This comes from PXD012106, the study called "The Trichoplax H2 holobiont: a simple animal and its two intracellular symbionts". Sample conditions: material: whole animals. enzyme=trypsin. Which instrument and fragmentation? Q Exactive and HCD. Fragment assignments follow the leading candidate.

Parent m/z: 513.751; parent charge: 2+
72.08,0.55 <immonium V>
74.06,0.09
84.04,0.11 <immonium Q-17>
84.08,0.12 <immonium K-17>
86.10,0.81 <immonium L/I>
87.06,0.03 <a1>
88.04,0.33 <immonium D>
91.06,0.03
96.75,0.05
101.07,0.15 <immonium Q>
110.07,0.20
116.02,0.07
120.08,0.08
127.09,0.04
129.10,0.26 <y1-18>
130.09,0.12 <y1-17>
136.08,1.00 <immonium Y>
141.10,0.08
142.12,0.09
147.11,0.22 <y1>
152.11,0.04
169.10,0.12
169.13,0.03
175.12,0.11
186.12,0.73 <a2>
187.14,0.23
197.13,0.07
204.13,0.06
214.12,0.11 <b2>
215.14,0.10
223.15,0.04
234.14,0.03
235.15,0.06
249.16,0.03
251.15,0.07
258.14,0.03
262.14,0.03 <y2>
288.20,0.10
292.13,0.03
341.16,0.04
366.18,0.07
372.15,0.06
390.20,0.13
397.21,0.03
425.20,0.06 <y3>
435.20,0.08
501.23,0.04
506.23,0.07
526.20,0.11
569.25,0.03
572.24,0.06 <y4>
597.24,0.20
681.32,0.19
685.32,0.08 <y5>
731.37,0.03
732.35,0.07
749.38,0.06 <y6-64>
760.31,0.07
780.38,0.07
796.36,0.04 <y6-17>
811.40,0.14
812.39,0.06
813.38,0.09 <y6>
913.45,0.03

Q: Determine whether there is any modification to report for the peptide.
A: Yes, report oxidation on M5.

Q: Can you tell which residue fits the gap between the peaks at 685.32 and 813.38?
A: Measured gap 128.06 versus residue mass 128.06: a match to glutamine (Q).

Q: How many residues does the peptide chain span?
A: It contains 8 residues.

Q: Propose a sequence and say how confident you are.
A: NVQLM(ox)YDK
Confidence: 99%
Next best: -
Apparently also in the isolation window: HIDC(cam)AYVYQNEK/3 at m/z 513.90, with 251.15: b2, 366.18: b3, 390.20: y3, 526.20: b4, 597.24: b5, 681.32: y5, 760.31: b6, 780.38: y6